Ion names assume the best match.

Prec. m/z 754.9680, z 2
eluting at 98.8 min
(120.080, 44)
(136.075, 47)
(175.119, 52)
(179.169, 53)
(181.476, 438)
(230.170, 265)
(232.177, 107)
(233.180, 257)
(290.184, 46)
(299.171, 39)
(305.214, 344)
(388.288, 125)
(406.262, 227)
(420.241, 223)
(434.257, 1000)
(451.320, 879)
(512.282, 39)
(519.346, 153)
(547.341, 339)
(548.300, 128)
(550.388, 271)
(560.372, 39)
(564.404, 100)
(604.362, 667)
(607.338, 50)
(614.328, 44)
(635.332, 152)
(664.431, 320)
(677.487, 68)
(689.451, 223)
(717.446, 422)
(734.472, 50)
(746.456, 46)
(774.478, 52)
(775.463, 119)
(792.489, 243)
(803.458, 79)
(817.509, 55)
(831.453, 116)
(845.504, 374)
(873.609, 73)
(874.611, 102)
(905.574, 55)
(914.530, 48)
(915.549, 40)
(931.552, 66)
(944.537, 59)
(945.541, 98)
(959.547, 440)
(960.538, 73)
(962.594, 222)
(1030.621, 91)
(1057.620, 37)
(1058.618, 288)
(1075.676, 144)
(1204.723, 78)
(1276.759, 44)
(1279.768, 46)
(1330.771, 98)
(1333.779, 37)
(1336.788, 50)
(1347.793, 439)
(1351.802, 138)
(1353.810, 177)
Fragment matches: 451.320: y1 +K[+304.2071], 550.388: y2 +V, 664.431: y3 +N, 792.489: y4 +Q, 905.574: y5 +I, 962.594: y6 +G, 1075.676: y7 +I, 434.257: b1 +[+304.2071]-E, 547.341: b2 +I, 604.362: b3 +G, 717.446: b4 +I, 845.504: b5 +Q, 959.547: b6 +N, 1058.618: b7 +V, 774.478: y4-H2O, 775.463: y4-NH3, 406.262: a1, 519.346: a2, 689.451: a4, 817.509: a5, 931.552: a6, 1030.621: a7, 746.456: prec-NH3(2+), 299.171: GIQ internal, 305.214: whole tag
Best candidate: [+304.2071]-EIGIQNVK[+304.2071] (high, 99%)
Precursor error: -0.3 ppm | Intensity explained: 63% | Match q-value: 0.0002 | Protein match: General transcription factor IIF subunit 2 (Gtf2f2, Q8R0A0) | Stretches of unproven order: none
Probably mixed in: [+304.2071]-DQSPVILK[+304.2071], 2+, precursor 754.47. Ions: 548.300: b2, 564.404: y2, 635.332: b3, 677.487: y3, 831.453: b5, 873.609: y5, 944.537: b6, 1057.620: b7

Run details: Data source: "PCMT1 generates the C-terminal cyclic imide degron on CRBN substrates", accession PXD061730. Organisms in this study: Homo sapiens and Mus musculus. Recorded for this sample: run type: fraction series; material: hippocampus; tmt channels: wild type and Crbn knockout mice (4 each); fraction: 10. Enzyme used for proteolysis: trypsin. The fragmentation method was HCD, and the measurements were made on Orbitrap Eclipse.